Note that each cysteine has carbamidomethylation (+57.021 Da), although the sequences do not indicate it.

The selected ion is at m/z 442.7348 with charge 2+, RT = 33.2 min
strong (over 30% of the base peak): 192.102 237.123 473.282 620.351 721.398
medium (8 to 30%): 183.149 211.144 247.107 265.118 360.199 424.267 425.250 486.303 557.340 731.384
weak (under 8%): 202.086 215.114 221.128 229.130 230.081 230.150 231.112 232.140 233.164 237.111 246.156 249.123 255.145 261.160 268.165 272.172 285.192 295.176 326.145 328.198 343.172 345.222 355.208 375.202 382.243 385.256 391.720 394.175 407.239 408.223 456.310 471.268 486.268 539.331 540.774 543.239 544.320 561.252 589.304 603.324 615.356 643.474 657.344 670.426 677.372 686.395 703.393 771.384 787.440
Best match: YTFLNAR
Match probability: 0.99
Next best: -
PTMs: none | Monoisotopic mass: 883.4552 Da | Explained intensity: 50% | Backbone bonds with an ion: 5 of 6 | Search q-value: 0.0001 | Protein match: chitin synthase (CTHT_0030060, G0S3N8) | Location: 966-972 | Species: Chaetomium thermophilum | Precursor neutral mass: 883.455 Da
Labelled peaks: 221.128 (int. TF-CO) | 229.130 (y2-NH3) | 231.112 (int. TF-H2O) | 233.164 (int. FL-CO) | 237.123 (a2) | 246.156 (y2) | 247.107 (b2-H2O) | 249.123 (int. TF) | 261.160 (int. FL) | 265.118 (b2) | 343.172 (y3-NH3) | 360.199 (y3) | 375.202 (int. FLN) | 394.175 (b3-H2O) | 473.282 (y4) | 603.324 (y5-NH3) | 620.351 (y5) | 703.393 (y6-H2O) | 721.398 (y6)
Probable second peptide in the scan: TKEDSPLATLPR [z=3] - 230.150 (b2) | 272.172 (y2) | 385.256 (y3) | 486.303 (y4) | 557.340 (y5) | 561.252 (b5) | 670.426 (y6) | 771.384 (b7)

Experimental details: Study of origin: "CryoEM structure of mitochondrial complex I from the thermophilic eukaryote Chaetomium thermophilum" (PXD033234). The sample was sourced from Thermochaetoides thermophila. Conditions of this sample: material: purified mitochondrial complex I. Enzyme used for proteolysis: trypsin. Mass spectrometer Orbitrap Fusion Lumos, fragmentation HCD.